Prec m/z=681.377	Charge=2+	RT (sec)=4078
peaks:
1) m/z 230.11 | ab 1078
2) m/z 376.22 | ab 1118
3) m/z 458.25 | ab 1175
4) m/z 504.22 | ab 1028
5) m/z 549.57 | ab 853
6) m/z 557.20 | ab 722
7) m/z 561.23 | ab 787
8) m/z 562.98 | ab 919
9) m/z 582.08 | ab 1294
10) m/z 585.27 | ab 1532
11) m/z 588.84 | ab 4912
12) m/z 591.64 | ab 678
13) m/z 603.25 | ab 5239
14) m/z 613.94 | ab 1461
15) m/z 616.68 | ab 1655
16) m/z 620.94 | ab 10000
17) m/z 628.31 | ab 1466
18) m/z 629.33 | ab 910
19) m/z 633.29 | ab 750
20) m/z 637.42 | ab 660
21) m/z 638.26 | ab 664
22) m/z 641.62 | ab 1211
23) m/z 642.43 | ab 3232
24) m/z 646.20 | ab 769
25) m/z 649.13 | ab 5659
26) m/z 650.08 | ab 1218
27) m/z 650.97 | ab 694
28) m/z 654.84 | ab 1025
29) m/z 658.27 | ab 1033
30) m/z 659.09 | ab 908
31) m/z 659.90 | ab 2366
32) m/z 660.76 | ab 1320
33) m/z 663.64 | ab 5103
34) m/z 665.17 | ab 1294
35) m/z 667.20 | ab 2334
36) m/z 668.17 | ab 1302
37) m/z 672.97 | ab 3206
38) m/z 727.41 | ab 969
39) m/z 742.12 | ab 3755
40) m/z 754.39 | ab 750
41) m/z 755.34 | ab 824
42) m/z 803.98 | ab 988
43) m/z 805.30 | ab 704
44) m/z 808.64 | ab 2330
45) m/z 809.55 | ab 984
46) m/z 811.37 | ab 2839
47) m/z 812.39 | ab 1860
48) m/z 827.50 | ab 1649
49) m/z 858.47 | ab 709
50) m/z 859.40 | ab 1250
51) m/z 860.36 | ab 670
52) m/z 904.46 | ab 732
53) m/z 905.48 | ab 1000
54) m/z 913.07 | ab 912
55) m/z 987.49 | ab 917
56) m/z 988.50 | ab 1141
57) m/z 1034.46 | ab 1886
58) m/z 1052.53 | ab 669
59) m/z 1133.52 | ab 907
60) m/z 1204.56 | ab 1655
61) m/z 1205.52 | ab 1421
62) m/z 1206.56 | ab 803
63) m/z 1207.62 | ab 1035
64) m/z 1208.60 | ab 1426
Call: (tmt)-VEVATEETVR (90%)
Chemical formula: C55[13C]4H101N14[15N]O21
Calculated monoisotopic mass: 1360.7401 Da
Bonds covered: 6 of 9
Protein match: Erythrocyte membrane protein band 4.1 like 1 (Epb41l1, E9PV14)
Protein positions: 611-620
Organism: Mus musculus
Ions assigned: 458.25 -> b2 | 504.22 -> y4 | 557.20 -> b3 | 628.31 -> b4 | 633.29 -> y5 | 805.30 -> y7 | 858.47 -> b6 | 904.46 -> y8 | 987.49 -> b7

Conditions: The biological source of the sample is Mus musculus. Protease for the digest: trypsin. Measured on Orbitrap Fusion Lumos (CID). Fragments were measured at unit resolution, so match them within 0.5 m/z.